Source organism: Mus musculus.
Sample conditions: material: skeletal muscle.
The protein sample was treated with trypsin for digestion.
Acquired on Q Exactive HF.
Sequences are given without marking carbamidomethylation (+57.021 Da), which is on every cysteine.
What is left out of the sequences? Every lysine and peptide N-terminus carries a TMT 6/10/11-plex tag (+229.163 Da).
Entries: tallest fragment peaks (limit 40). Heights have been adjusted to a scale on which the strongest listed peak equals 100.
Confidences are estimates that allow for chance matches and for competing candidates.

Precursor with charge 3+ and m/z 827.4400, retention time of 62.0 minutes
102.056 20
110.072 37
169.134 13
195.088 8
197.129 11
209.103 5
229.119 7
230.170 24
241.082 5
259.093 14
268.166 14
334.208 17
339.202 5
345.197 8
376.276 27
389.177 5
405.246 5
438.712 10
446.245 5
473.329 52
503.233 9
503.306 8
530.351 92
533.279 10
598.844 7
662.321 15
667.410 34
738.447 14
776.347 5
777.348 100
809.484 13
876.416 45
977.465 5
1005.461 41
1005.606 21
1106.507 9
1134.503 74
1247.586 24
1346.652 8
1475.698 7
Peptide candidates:
- DTSEDVEELVEPVAAHGPK: 0.99
Molecular formula: C102[13C]8H176N24[15N]2O38 | Theoretical neutral mass: 2479.2848 Da | Share of listed intensity explained: 96% | Backbone bonds with an ion: 17 of 18 | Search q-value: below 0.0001 | Residues the ladder does not order: P12-V13
Marked peaks: 376.276 -> y1; 473.329 -> y2; 530.351 -> y3; 667.410 -> y4; 334.208 -> y4 2+; 738.447 -> y5; 809.484 -> y6; 405.246 -> y6 2+; 1005.606 -> y8; 503.306 -> y8 2+; 345.197 -> b1; 446.245 -> b2; 533.279 -> b3; 662.321 -> b4; 777.348 -> b5; 876.416 -> b6; 1005.461 -> b7; 1134.503 -> b8; 1247.586 -> b9; 1346.652 -> b10; 1475.698 -> b11; 977.465 -> a7; 1106.507 -> a8; 169.134 -> int(PV-CO); 195.088 -> int(HG); 197.129 -> int(PV); 209.103 -> int(AH); 229.119 -> int(VE); 241.082 -> int(EE-H2O); 259.093 -> int(EE); 268.166 -> int(PVA); 339.202 -> int(PVAA); 102.056 -> E immonium; 110.072 -> H immonium; 230.170 -> cleaved tag